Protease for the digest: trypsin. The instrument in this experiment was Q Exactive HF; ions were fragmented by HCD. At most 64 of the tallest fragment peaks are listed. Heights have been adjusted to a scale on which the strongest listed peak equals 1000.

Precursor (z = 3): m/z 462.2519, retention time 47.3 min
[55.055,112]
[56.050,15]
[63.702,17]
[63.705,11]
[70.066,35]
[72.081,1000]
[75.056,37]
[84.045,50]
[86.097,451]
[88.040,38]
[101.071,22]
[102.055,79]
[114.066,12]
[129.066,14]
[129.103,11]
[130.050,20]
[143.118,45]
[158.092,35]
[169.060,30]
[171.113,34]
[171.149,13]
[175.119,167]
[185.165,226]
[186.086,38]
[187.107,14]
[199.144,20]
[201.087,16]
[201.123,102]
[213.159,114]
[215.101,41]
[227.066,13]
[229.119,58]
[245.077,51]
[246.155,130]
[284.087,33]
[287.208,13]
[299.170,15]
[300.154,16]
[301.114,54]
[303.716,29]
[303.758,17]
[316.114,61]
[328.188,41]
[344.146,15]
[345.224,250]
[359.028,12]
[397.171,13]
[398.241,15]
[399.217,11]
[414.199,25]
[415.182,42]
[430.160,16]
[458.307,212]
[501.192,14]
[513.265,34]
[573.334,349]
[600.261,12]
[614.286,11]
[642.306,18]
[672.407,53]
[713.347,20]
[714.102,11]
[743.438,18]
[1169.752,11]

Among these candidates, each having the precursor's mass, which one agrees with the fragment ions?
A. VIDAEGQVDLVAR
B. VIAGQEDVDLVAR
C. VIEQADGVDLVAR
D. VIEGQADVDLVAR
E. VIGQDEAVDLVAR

Option E: VIGQDEAVDLVAR.

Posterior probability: 0.99
Fragment assignments: 175.119 (y1), 246.155 (y2), 345.224 (y3), 458.307 (y4), 573.334 (y5), 672.407 (y6), 743.438 (y7), 213.159 (b2), 398.241 (b4), 513.265 (b5), 642.306 (b6), 713.347 (b7), 158.092 (y1-NH3), 328.188 (y6-NH3^2), 185.165 (a2), 143.118 (int IG-CO), 171.113 (int IG), 186.086 (int GQ), 187.107 (int VD-CO), 201.087 (int EA), 201.123 (int DL-CO), 215.101 (int VD), 227.066 (int DE-H2O), 229.119 (int DL), 245.077 (int DE), 299.170 (int IGQ), 300.154 (int EAV), 301.114 (int GQD), 316.114 (int DEA), 414.199 (int IGQD), 415.182 (int DEAV), 72.081 (imm. V), 84.045 (imm. E-H2O), 86.097 (imm. L/I), 88.040 (imm. D), 101.071 (imm. Q), 102.055 (imm. E)